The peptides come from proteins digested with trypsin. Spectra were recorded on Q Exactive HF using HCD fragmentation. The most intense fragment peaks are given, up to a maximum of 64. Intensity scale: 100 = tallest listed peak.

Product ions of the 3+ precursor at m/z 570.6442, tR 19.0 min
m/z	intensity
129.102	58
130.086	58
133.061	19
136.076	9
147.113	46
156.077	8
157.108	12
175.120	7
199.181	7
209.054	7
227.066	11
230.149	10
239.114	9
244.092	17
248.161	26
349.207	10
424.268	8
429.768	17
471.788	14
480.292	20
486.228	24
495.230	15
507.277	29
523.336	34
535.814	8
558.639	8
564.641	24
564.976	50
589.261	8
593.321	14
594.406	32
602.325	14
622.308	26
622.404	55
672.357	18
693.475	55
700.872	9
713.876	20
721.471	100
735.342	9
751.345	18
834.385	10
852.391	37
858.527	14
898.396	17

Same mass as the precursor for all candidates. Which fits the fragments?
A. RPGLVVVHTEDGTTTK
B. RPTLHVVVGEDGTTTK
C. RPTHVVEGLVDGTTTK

Answer: A
The b and y ions that match come to 16 for A, 8 for B and 6 for C.

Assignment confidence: very strong
Peak assignments: 129.102 (y1-H2O) | 130.086 (y1-NH3) | 147.113 (y1) | 230.149 (y2-H2O) | 239.114 (internal HT) | 248.161 (y2) | 349.207 (y3) | 424.268 (b4) | 429.768 (b8^2+) | 480.292 (b9^2+) | 486.228 (y9-H2O^2+) | 495.230 (y9^2+) | 507.277 (y5) | 523.336 (b5) | 535.814 (b10-H2O^2+) | 564.641 (prec-H2O^3+) | 564.976 (prec-NH3^3+) | 593.321 (b11-H2O^2+) | 594.406 (a6) | 602.325 (b11^2+) | 622.308 (y6) | 622.404 (b6) | 672.357 (b13-H2O^2+) | 693.475 (a7) | 721.471 (b7) | 751.345 (y7) | 834.385 (y8-H2O) | 852.391 (y8) | 858.527 (b8)